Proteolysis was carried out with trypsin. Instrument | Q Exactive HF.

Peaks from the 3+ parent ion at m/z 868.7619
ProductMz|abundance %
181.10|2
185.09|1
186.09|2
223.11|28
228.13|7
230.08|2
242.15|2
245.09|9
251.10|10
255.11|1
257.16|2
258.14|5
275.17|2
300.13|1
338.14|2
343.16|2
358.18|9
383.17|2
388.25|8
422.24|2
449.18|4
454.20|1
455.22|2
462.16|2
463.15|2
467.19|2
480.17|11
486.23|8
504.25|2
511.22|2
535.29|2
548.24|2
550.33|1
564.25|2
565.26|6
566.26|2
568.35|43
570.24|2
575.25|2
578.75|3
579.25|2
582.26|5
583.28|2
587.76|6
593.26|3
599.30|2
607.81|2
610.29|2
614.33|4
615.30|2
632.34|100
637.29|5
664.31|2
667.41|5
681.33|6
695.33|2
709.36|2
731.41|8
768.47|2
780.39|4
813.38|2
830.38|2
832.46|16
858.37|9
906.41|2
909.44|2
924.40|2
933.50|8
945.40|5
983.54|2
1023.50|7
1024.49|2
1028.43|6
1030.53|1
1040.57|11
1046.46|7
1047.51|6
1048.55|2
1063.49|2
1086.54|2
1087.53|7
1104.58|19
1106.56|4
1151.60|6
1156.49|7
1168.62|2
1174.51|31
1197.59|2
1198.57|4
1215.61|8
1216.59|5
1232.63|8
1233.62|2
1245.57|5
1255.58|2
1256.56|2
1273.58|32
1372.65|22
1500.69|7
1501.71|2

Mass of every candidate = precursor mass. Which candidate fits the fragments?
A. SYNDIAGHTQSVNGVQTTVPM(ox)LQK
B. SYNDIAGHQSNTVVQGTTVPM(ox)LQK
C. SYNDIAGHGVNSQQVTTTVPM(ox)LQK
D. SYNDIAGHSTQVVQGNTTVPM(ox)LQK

Result: D, SYNDIAGHSTQVVQGNTTVPM(ox)LQK. Matches among the b and y ions: 15 for A, 11 for B, 11 for C and 21 for D.

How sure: 99%
Matched peaks:
186.09  int QG
223.11  a2
228.13  int QV
230.08  int ND
242.15  int LQ
245.09  int PM(ox)
251.10  b2
257.16  y2-H2O
258.14  y2-NH3
275.17  y2
300.13  int QGN
343.16  int NDI
358.18  int PM(ox)L
383.17  int GHST
388.25  y3
454.20  int HSTQ
462.16  b4-H2O
463.15  b4-NH3
480.17  b4
486.23  int PM(ox)LQ
535.29  y4
565.26  a5
568.35  y5-CH4SO
575.25  b5-H2O
578.75  b11-H2O²⁺
579.25  b11-NH3²⁺
587.76  b11²⁺
593.26  b5
607.81  y11-H2O²⁺
632.34  y5
637.29  b12²⁺
667.41  y6-CH4SO
731.41  y6
830.38  a8
832.46  y7
858.37  b8
933.50  y8
945.40  b9
1028.43  b10-H2O
1030.53  y9-NH3
1040.57  y10-CH4SO
1046.46  b10
1087.53  y10-NH3
1104.58  y10
1156.49  b11-H2O
1174.51  b11
1215.61  y11-NH3
1232.63  y11
1255.58  b12-H2O
1256.56  b12-NH3
1273.58  b12
1372.65  b13
1500.69  b14